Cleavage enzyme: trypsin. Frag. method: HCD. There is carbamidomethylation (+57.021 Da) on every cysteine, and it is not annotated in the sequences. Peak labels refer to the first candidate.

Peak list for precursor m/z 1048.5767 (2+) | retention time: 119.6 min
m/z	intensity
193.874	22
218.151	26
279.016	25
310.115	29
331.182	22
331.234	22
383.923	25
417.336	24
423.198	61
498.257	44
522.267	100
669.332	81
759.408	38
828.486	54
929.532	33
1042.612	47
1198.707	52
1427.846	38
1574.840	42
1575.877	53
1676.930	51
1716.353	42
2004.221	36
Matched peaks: 218.15 (y2), 310.12 (internal GHD), 331.23 (y3), 423.20 (b4), 498.26 (internal PASLE), 522.27 (b5), 669.33 (b6), 828.49 (y8), 929.53 (y9), 1042.61 (y10), 1198.71 (y12)
Matches: {"LGHDVFTQGVITPASLEIAK": "90%"}
Molecular formula: C95H154N24O29
Error: +3.6 ppm
Share of listed intensity explained: 57%
Bond coverage: 9 of 19
Source protein: Ppx protein (ppx, Q6MP50)
Residues whose order the peaks leave open: L1-D4, T7-Q8, G9-V10, P13-E17, A19-K20